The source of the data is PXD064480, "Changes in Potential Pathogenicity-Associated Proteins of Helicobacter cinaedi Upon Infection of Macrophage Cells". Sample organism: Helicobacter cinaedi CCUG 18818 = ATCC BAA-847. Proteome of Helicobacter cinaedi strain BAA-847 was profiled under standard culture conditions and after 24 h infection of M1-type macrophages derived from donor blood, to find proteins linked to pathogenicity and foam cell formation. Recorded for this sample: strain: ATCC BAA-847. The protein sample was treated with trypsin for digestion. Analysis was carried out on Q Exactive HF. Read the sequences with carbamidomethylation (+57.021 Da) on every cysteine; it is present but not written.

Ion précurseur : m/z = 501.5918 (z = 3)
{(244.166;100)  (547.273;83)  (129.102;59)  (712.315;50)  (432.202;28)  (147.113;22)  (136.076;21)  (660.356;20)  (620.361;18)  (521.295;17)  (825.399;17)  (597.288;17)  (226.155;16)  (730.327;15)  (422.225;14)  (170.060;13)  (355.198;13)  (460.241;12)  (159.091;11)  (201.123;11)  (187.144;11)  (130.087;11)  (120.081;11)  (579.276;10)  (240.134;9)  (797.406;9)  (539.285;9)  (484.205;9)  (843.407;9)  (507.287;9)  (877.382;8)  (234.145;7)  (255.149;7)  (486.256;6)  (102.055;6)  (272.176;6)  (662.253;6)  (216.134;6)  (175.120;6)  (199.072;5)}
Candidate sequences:
  EDEKIDIISSEPK (0.99)
PTMs: none
Elemental formula: C64H107N15O26
Monoisotopic mass: 1501.7512 Da
Precursor mass error: +1.6 ppm
Measured neutral mass: 1501.754 Da
Identified fragments:
102.055	a1
129.102	y1-H2O
130.087	y1-NH3
147.113	y1
201.123	internal IS
226.155	y2-H2O
244.166	y2
355.198	y3-H2O
460.241	y4
484.205	b4-H2O
486.256	internal DEKI
547.273	y5
597.288	b5-H2O
660.356	y6
712.315	b6-H2O
730.327	b6
825.399	b7-H2O
843.407	b7